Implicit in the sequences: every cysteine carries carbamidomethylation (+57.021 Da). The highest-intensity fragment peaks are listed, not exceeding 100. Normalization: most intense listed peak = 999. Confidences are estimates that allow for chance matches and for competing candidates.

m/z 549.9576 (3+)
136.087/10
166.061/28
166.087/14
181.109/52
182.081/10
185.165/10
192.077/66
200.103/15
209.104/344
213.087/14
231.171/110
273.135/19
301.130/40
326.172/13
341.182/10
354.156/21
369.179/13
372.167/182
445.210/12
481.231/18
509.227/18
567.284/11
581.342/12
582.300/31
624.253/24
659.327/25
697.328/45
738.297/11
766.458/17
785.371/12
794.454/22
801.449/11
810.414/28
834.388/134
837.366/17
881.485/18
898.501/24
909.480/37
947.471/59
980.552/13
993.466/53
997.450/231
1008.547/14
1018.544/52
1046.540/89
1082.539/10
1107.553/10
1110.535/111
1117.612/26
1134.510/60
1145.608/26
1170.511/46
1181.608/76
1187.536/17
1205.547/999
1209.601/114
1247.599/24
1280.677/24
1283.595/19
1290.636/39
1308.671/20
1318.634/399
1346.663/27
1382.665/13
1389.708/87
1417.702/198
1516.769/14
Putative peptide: AHYHDNVRPDIVVL, 99%
Elemental formula: C74H114N22O21
Precursor error: -1.2 ppm
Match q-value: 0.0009
Order taken from the database: A1-H2, P9-D10
Annotated peaks: 181.11: a2+ | 209.10: b2+ | 213.09: internal-PD | 231.17: y2+ | 273.14: internal-HY-CO | 301.13: internal-HY | 326.17: internal-PDI | 354.16: b3-H2O+ | 372.17: b3+ | 481.23: a4+ | 509.23: b4+ | 624.25: b5+ | 738.30: b6+ | 837.37: b7+ | 993.47: b8+ | 1187.54: b10-H2O+ | 1205.55: b10+ | 1290.64: a11+ | 1318.63: b11+ | 1389.71: a12+ | 1417.70: b12+ | 1516.77: b13+

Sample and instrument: The sample derives from Caenorhabditis elegans. Recorded for this sample: strain: syp-4::ha(ie29); gfp::cosa-1(meIs8); genotype: HA-tagged SYP-4, GFP-tagged COSA-1; material: meiotic nuclei from germline; time: young adult (48 hours after L1); medium: peptone-enriched nematode growth medium with E. coli OP50; treatment: bait: anti-HA antibody (SYP-4::HA); extract: anti-HA immunoprecipitation, in-gel digestion. Proteolysis: chymotrypsin.